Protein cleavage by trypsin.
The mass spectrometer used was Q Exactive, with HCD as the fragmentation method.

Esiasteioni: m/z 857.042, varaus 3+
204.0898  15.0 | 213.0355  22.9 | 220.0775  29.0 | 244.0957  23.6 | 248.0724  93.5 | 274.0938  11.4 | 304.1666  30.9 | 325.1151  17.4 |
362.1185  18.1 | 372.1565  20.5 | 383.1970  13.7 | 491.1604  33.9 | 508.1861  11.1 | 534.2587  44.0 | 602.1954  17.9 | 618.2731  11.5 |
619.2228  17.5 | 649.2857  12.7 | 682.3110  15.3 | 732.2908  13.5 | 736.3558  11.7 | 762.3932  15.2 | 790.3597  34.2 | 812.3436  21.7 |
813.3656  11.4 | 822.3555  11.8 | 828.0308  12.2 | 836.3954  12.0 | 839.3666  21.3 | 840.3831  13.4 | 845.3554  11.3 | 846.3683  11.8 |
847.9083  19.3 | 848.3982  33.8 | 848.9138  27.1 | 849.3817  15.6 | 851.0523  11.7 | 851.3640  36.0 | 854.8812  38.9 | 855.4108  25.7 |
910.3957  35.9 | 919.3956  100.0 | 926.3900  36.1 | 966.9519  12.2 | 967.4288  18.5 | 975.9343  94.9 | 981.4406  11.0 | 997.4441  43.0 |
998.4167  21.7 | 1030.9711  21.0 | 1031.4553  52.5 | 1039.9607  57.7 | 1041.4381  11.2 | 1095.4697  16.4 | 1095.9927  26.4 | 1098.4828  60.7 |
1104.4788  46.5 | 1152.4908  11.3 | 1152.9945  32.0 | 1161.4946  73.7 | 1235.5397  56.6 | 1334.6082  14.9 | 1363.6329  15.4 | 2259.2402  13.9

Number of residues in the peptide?
Its length is 21 residues.

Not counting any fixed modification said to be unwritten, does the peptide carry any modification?
Yes: carbamidomethylation on C2.

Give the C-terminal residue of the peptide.
R, arginine.

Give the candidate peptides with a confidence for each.
SC(cam)NEQIEESEKHTANYDTEER (high)

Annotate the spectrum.
220.0775 -> a2; 244.0957 -> int NE; 248.0724 -> b2; 304.1666 -> y2; 362.1185 -> b3; 372.1565 -> int NEQ; 491.1604 -> b4; 534.2587 -> y4; 602.1954 -> b5-NH3; 618.2731 -> y10^2+; 619.2228 -> b5; 649.2857 -> y5; 682.3110 -> y11^2+; 732.2908 -> b6; 790.3597 -> y13^2+; 812.3436 -> y6; 813.3656 -> b14-H2O^2+; 822.3555 -> b14^2+; 828.0308 -> y20^3+; 846.3683 -> y14-NH3^2+; 851.3640 -> p-NH3^3+; 854.8812 -> y14^2+; 910.3957 -> y15-H2O^2+; 919.3956 -> y15^2+; 926.3900 -> y7; 966.9519 -> y16-H2O^2+; 967.4288 -> y16-NH3^2+; 975.9343 -> y16^2+; 997.4441 -> y8; 1030.9711 -> y17-H2O^2+; 1031.4553 -> y17-NH3^2+; 1039.9607 -> y17^2+; 1095.4697 -> y18-H2O^2+; 1095.9927 -> y18-NH3^2+; 1098.4828 -> y9; 1104.4788 -> y18^2+; 1152.4908 -> y19-H2O^2+; 1152.9945 -> y19-NH3^2+; 1161.4946 -> y19^2+; 1235.5397 -> y10; 1363.6329 -> y11